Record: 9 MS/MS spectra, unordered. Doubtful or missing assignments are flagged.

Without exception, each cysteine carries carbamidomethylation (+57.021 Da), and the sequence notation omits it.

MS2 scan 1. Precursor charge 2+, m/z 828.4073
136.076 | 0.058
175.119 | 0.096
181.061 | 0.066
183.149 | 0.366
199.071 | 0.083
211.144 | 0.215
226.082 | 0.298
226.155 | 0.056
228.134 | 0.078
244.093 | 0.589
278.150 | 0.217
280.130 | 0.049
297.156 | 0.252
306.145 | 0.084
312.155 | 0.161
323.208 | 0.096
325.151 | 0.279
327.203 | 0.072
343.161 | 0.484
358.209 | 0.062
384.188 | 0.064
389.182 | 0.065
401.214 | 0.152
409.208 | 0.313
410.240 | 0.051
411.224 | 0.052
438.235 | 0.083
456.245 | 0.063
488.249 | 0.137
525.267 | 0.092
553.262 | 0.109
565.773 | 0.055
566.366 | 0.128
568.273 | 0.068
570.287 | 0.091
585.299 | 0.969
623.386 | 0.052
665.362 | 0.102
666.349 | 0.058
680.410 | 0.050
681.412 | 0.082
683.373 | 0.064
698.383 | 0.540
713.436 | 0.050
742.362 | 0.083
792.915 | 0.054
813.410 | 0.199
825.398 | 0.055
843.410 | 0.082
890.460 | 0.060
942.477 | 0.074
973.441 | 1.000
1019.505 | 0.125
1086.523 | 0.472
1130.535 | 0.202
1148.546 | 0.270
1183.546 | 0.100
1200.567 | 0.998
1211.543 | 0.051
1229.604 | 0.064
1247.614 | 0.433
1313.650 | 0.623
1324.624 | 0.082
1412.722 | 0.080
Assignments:
y1 +R 175.119
y3 +PE 401.214
y4 +S 488.249
y5 +P 585.299
y6 +I 698.383
y7 +D 813.410
y8 +C 973.441
y9 +I 1086.523
y10 +N 1200.567
y11 +L 1313.650
y12 +V 1412.722
b2 +EN 244.093
b3 +V 343.161
b4 +L 456.245
b5 +N 570.287
b6 +I 683.373
b7 +C 843.410
y3-NH3 384.188
y5-NH3 568.273
y10-NH3 1183.546
b2-H2O 226.082
b3-H2O 325.151
b4-H2O 438.235
b5-NH3 553.262
b6-H2O 665.362
b6-NH3 666.349
b7-H2O 825.398
IP-CO internal 183.149
IP internal 211.144
LN internal 228.134
NVL internal 327.203
Top hit: ENVLNICDIPSPER
Certainty: almost certain
Mods: only the fixed ones | Intensity explained: 70%

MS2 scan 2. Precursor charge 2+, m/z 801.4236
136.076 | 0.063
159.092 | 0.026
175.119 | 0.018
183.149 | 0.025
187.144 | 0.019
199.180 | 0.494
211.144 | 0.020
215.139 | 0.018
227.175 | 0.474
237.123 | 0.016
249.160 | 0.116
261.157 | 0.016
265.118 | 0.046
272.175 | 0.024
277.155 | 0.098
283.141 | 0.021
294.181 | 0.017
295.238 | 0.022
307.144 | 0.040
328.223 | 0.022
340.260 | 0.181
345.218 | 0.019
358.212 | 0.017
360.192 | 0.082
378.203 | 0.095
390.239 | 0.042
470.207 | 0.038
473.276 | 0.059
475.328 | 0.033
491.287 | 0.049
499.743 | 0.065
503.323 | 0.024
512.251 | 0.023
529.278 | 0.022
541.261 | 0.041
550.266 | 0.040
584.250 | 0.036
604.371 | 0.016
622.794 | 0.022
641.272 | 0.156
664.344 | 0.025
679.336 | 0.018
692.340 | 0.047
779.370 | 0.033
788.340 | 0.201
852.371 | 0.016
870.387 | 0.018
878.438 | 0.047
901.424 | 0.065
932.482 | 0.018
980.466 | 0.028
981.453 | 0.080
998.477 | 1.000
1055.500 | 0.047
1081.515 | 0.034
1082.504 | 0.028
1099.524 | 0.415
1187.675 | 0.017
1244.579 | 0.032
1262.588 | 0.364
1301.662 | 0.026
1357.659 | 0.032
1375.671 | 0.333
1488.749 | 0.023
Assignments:
y2 +CK 307.144
y3 +Y 470.207
y4 +N 584.250
y5 +G 641.272
y6 +F 788.340
y7 +L 901.424
y8 +P 998.477
y8^2+ 499.743
y9 +T 1099.524
y9^2+ 550.266
y10 +Y 1262.588
y11 +L 1375.671
y12 +I 1488.749
b2 +II 227.175
b3 +L 340.260
b4 +Y 503.323
b5 +T 604.371
y8-NH3 981.453
y9-H2O 1081.515
y9-NH3 1082.504
y9-H2O^2+ 541.261
y10-H2O 1244.579
y10-H2O^2+ 622.794
y11-H2O 1357.659
y11-H2O^2+ 679.336
a2 199.180
a4 475.328
PL-CO internal 183.149
PL internal 211.144
YT-CO internal 237.123
LY-CO internal 249.160
LF internal 261.157
YT internal 265.118
LY internal 277.155
PLF internal 358.212
LYT-H2O internal 360.192
LYT internal 378.203
ILY internal 390.239
ILYT internal 491.287
PLFGN internal 529.278
PLFGNY internal 692.340
Imm-Y 136.076
Top hit: IILYTPLFGNYCK
Certainty: almost certain
Mods: only the fixed ones | Intensity explained: 90%

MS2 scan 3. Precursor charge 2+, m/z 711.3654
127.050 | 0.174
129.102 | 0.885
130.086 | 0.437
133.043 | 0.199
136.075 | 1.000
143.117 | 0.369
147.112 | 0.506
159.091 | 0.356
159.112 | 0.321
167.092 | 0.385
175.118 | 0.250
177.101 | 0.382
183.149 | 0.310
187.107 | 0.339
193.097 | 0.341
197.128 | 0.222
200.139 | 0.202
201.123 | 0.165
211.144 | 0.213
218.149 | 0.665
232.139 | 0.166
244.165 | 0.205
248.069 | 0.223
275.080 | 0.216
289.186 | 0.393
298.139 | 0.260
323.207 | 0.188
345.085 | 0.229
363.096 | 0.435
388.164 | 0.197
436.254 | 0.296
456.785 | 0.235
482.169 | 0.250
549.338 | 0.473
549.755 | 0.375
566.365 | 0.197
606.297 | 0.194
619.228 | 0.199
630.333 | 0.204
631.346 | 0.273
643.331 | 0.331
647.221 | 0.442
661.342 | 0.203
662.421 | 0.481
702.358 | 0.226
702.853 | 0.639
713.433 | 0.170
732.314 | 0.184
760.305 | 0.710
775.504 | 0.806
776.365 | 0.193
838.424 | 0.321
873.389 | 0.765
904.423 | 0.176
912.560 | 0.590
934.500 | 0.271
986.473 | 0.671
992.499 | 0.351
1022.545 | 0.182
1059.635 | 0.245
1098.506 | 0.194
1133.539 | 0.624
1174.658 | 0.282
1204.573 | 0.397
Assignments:
y1 +K 147.112
y2 +A 218.149
y3 +A 289.186
y4 +F 436.254
y5 +I 549.338
y6 +I 662.421
y7 +L 775.504
y8 +H 912.560
y8^2+ 456.785
y9 +F 1059.635
y10 +D 1174.658
y11^2+ +S 631.346
b2 +CS 248.069
b3 +D 363.096
b5 +FH 647.221
b6 +L 760.305
b7 +I 873.389
b8 +I 986.473
b9 +F 1133.539
b10 +A 1204.573
y1-H2O 129.102
y1-NH3 130.086
y2-H2O 200.139
y2-NH3 201.123
b3-H2O 345.085
a1 133.043
a5 619.228
a6 732.314
precursor-H2O^2+ 702.358
precursor-NH3^2+ 702.853
Top hit: CSDFHLIIFAAK
Certainty: almost certain
Mods: only the fixed ones | Intensity explained: 58%

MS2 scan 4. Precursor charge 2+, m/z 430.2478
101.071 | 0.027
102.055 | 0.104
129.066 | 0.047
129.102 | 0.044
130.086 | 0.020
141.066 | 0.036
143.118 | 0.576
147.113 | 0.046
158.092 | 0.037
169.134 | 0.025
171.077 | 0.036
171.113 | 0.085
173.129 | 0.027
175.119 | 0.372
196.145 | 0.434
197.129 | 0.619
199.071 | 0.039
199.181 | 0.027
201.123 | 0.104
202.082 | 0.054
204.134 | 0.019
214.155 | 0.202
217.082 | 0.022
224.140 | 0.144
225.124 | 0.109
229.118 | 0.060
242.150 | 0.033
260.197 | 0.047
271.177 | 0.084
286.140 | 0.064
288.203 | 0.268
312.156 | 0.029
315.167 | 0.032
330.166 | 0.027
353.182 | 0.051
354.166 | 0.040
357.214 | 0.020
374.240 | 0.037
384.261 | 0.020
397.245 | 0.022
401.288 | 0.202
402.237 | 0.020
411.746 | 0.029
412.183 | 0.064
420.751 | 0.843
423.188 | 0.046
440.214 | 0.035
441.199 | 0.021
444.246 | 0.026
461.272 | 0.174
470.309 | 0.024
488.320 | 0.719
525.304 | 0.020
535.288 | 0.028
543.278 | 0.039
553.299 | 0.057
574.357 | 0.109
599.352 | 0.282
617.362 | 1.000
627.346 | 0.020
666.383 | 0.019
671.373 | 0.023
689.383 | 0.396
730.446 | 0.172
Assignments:
y1 +R 175.119
y2 +I 288.203
y3 +L 401.288
y4 +S 488.320
y5 +E 617.362
y6 +L 730.446
b2 +QL 242.150
y1-NH3 158.092
y2-NH3 271.177
y3-NH3 384.261
y4-H2O 470.309
y5-H2O 599.352
y6-NH3^2+ 357.214
b2-H2O 224.140
b2-NH3 225.124
b3-H2O 353.182
b3-NH3 354.166
b4-H2O 440.214
b4-NH3 441.199
b5-H2O 553.299
b6-H2O 666.383
a1 101.071
a2 214.155
precursor-H2O^2+ 420.751
SL-CO internal 173.129
ES-H2O internal 199.071
SL internal 201.123
ES internal 217.082
LES-H2O internal 312.156
LES internal 330.166
Imm-E 102.055
Top hit: QLESLIR as its M+1 isotope
Certainty: highly likely
Other candidates: Q(+0.98)LESLIR (less likely)
Mods: none | Intensity explained: 61%

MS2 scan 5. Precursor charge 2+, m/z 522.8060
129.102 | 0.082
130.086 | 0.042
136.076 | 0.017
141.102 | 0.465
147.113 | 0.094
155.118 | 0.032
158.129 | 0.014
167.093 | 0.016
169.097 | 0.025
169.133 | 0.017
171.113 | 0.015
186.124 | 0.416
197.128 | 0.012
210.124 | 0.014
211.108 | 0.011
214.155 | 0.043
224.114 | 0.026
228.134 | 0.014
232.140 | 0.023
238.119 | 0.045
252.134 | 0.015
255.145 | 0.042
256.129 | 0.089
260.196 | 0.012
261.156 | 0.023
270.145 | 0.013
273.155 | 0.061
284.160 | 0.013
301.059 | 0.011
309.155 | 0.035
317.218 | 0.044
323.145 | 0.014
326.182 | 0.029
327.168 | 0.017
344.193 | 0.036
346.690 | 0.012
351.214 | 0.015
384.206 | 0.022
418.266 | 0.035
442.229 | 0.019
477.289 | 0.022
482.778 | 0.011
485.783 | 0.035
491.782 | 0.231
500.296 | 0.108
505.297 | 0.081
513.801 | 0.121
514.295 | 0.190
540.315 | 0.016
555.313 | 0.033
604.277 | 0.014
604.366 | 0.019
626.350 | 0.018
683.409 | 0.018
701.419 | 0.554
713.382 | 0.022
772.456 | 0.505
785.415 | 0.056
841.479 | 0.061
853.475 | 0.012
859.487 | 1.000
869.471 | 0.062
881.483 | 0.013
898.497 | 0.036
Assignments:
y1 +K 147.113
y3 +IG 317.218
y7 772.456
y8 +S 859.487
b2 +KG 186.124
b3 +S 273.155
b8 841.479
b9 +G 898.497
y1-H2O 129.102
y1-NH3 130.086
b2-NH3 169.097
b3-H2O 255.145
b3-NH3 256.129
a2 158.129
precursor-H2O^2+ 513.801
precursor-NH3^2+ 514.295
IG internal 171.113
Top hit: KGSNN(+0.98)IIIGK
Certainty: about even
Other candidates: GKSNN(+0.98)IIIGK (less likely); KGSN(+0.98)NIIIGK (less likely)

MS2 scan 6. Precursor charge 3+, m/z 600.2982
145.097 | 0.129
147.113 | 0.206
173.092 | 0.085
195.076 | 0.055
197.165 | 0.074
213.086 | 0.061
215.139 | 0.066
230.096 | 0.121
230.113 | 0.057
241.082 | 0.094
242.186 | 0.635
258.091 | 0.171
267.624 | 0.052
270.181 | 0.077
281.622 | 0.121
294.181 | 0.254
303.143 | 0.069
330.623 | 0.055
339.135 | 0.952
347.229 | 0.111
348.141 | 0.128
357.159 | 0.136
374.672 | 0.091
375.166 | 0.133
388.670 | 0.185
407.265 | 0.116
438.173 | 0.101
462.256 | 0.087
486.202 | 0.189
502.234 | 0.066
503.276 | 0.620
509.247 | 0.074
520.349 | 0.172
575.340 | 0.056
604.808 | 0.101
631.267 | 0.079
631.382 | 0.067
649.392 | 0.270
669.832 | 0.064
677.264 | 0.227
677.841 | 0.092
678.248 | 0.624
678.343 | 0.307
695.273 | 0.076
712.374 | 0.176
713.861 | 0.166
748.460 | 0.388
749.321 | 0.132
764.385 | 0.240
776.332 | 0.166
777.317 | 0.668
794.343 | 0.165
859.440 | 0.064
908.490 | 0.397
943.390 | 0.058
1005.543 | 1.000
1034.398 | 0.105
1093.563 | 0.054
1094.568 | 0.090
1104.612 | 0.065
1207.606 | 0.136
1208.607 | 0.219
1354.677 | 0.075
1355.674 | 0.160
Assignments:
y1 +K 147.113
y2 +F 294.181
y3 +L 407.265
y4 +L 520.349
y5 +E 649.392
y6 +V 748.460
y7 +C 908.490
y8 +P 1005.543
y8^2+ 503.276
y9 +V 1104.612
b6 695.273
b6^2+ 348.141
b7 +V 794.343
y5-H2O 631.382
b2-NH3 241.082
b5-H2O^2+ 281.622
b6-H2O 677.264
b6-NH3 678.248
b6-H2O^2+ 339.135
b7-H2O 776.332
b7-NH3 777.317
b7-H2O^2+ 388.670
b9-NH3 1034.398
b11-H2O^2+ 631.267
a2 230.113
PC-CO internal 230.096
PC internal 258.091
VPC internal 357.159
ANHD internal 438.173
PCVE internal 486.202
CVEL internal 502.234
PCVELL internal 712.374
Top hit: QEANHDVPCVELLFK
Certainty: almost certain
Mods: only the fixed ones | Intensity explained: 68%

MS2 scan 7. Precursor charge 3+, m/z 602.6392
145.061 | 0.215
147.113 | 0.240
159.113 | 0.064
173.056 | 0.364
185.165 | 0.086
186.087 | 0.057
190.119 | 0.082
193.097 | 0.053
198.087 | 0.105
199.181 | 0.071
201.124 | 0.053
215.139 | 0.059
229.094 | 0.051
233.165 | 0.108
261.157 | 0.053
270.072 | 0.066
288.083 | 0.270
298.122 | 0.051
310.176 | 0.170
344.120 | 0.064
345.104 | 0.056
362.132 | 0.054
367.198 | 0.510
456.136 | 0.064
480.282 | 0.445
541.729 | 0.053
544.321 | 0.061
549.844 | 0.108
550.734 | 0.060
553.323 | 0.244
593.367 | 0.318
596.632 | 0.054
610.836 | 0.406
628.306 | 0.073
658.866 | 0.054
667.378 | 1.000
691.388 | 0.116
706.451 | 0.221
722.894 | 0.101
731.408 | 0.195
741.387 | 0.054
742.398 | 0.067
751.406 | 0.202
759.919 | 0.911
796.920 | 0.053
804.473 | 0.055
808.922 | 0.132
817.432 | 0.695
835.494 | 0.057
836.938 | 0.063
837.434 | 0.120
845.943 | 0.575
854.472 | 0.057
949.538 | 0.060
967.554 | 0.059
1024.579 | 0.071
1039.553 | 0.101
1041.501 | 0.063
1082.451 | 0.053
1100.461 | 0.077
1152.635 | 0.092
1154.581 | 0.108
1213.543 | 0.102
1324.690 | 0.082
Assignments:
y1 +K 147.113
y2 +Y 310.176
y3 +G 367.198
y4 +I 480.282
y5 +I 593.367
y6 +L 706.451
y7 +E 835.494
y8 +N 949.538
y9^2+ +R 553.323
y10^2+ +D 610.836
y11^2+ +L 667.378
y12^2+ +Q 731.408
y13^2+ +G 759.919
y14^2+ +D 817.432
y15^2+ +G 845.943
b2 +N(+0.98)G 173.056
b3 +D 288.083
b4 +G 345.104
b10 1100.461
b10^2+ 550.734
b11 +L 1213.543
y9-H2O^2+ 544.321
y11-NH3^2+ 658.866
y12-NH3^2+ 722.894
y13-NH3^2+ 751.406
y14-NH3^2+ 808.922
y15-H2O^2+ 836.938
y15-NH3^2+ 837.434
b3-H2O 270.072
b5-NH3 456.136
b10-H2O 1082.451
b10-H2O^2+ 541.729
a2 145.061
precursor-H2O^3+ 596.632
GQ internal 186.087
Top hit: N(+0.98)GDGQLDRNELIIGYK
Certainty: almost certain
Mods: deamidation on N1 | Intensity explained: 80%

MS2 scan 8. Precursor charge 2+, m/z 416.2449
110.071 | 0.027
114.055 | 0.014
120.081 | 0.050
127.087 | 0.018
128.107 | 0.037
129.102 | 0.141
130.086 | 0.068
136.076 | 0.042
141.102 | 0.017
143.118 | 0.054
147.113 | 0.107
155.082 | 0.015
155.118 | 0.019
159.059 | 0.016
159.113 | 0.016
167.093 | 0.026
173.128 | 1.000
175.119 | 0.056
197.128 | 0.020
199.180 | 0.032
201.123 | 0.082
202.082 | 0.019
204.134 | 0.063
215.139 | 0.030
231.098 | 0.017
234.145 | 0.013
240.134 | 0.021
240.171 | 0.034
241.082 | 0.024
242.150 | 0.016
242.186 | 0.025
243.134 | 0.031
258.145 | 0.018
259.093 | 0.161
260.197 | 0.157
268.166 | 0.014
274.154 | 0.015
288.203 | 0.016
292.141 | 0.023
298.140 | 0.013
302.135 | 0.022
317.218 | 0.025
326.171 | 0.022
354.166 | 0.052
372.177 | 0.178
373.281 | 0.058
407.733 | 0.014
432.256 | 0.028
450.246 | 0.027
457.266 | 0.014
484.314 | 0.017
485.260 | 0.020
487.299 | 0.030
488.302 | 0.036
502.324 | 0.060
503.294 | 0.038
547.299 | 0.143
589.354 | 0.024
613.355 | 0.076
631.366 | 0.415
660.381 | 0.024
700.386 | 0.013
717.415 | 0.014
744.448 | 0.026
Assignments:
y1 +K 147.113
y2 +L 260.197
y3 +I 373.281
y4 +E 502.324
y5 +Q(+0.98) 631.366
y6 +I 744.448
b2 +SI 201.123
y1-H2O 129.102
y1-NH3 130.086
y2-H2O 242.186
y4-H2O 484.314
y5-H2O 613.355
a2 173.128
precursor-NH3^2+ 407.733
IQ(+0.98)-CO internal 215.139
Q(+0.98)E-CO internal 231.098
Q(+0.98)E-H2O internal 241.082
IQ(+0.98) internal 243.134
Q(+0.98)E internal 259.093
IQ(+0.98)E-H2O internal 354.166
IQ(+0.98)E internal 372.177
IQ(+0.98)EI internal 485.260
Top hit: SIQ(+0.98)EILK
Certainty: almost certain
Mods: deamidation on Q3 | Intensity explained: 70%

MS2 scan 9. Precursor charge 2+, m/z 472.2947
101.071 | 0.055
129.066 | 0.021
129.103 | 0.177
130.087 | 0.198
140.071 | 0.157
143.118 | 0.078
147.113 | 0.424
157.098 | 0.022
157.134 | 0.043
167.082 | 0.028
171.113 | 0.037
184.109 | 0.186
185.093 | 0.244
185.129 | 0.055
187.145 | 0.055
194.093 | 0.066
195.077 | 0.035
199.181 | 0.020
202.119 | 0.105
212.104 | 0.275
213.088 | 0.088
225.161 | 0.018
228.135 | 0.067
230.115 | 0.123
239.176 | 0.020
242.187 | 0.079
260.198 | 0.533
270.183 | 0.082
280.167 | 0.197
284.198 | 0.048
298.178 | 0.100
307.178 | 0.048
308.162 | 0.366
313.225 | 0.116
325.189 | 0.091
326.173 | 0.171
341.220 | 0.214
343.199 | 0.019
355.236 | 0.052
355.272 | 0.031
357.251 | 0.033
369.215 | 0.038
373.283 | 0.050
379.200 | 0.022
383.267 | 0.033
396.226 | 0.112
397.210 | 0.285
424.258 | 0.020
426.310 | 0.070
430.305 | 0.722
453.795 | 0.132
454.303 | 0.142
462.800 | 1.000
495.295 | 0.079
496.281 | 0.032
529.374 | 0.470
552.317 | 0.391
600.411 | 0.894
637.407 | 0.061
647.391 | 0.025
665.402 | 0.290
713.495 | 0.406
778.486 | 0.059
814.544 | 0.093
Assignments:
y1 +K 147.113
y2 +I 260.198
y3 +I 373.283
y4 +G 430.305
y5 +V 529.374
y6 +A 600.411
y7 +I 713.495
y7^2+ 357.251
y8 +T 814.544
b2 +QT 230.115
b3 +I 343.199
y1-H2O 129.103
y1-NH3 130.087
y2-H2O 242.187
y3-H2O 355.272
b2-H2O 212.104
b2-NH3 213.088
b3-H2O 325.189
b3-NH3 326.173
b4-H2O 396.226
b4-NH3 397.210
b5-H2O 495.295
b5-NH3 496.281
b6-H2O 552.317
b7-H2O 665.402
b8-H2O 778.486
a1 101.071
a2 202.119
precursor-H2O^2+ 462.800
AV-CO internal 143.118
VG internal 157.098
IA-CO internal 157.134
AV internal 171.113
IA internal 185.129
AVG internal 228.135
VGI internal 270.183
IAV internal 284.198
IAVG internal 341.220
VGII internal 383.267
Top hit: QTIAVGIIK as its M+1 isotope
Certainty: highly likely
Mods: none | Intensity explained: 78%

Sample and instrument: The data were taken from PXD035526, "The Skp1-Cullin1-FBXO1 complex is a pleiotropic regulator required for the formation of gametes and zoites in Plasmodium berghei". Source organism: Plasmodium berghei anka.